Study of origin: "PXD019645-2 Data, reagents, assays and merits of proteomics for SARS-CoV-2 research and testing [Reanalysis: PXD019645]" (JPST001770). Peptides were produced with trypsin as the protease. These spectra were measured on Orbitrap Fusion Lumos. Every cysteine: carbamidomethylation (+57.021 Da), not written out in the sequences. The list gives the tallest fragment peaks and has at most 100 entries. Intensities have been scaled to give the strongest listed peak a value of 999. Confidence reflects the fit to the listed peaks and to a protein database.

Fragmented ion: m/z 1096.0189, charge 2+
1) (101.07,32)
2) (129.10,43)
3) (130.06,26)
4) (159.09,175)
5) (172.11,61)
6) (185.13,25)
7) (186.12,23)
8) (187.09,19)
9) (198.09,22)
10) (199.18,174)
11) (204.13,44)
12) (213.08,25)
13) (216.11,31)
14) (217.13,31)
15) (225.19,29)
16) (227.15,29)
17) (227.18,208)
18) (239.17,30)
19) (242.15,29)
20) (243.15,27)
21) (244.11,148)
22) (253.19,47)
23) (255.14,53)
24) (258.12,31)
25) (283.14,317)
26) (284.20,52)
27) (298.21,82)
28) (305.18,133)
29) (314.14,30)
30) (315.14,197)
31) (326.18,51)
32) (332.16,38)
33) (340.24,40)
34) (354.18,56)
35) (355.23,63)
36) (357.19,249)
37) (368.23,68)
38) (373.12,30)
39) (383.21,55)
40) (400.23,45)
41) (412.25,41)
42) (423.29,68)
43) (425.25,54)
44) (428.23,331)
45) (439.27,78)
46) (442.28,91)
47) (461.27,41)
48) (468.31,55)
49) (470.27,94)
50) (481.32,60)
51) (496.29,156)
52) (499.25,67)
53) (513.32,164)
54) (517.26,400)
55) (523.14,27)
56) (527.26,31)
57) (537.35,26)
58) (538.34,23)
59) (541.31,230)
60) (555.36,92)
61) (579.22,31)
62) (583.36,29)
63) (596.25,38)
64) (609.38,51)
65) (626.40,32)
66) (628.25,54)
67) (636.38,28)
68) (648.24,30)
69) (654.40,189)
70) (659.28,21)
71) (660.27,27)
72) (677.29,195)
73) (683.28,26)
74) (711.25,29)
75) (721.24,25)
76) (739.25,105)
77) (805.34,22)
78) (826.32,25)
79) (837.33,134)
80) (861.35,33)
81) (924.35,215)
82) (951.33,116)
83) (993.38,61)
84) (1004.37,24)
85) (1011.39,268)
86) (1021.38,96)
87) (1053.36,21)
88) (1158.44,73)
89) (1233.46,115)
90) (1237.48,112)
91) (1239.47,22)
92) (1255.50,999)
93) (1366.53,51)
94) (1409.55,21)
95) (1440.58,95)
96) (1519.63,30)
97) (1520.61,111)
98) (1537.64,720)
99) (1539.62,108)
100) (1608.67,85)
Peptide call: LLLGWAPGQPFSSCCPDTGK (prob. 99%)
PTMs: only the fixed ones | Precursor error: -0.3 ppm | Measured neutral mass: 2190.023 Da | Order taken from the database: L3-W5, G8-Q9, P16-D17, G19-K20
Annotated peaks: {"101.07": "imm. Q", "129.10": "y1-H2O", "159.09": "imm. W", "186.12": "y2-H2O", "199.18": "a2", "204.13": "y2", "213.08": "internal PD", "216.11": "internal GW-CO", "227.18": "b2", "244.11": "internal GW", "258.12": "internal WA", "283.14": "internal PGQ", "284.20": "internal LLG", "305.18": "y3", "315.14": "internal GWA", "332.16": "internal PFS", "354.18": "internal APGQ", "357.19": "internal LGW", "373.12": "internal CPD", "428.23": "internal LGWA", "470.27": "internal LLGW", "499.25": "y5-H2O", "517.26": "y5", "527.26": "internal PGQPF", "555.36": "a5", "579.22": "internal PFSSC", "583.36": "b5", "626.40": "a6", "628.25": "y11++", "636.38": "b6-H2O", "654.40": "b6", "659.28": "y6-H2O", "660.27": "y6-NH3", "677.29": "y6", "683.28": "y12-H2O++", "739.25": "internal PFSSCC", "837.33": "y7", "924.35": "y8", "993.38": "y9-H2O", "1011.39": "y9", "1158.44": "y10", "1237.48": "y11-H2O", "1255.50": "y11", "1366.53": "y12-NH3", "1440.58": "y13", "1519.63": "y14-H2O", "1520.61": "y14-NH3", "1537.64": "y14", "1608.67": "y15"}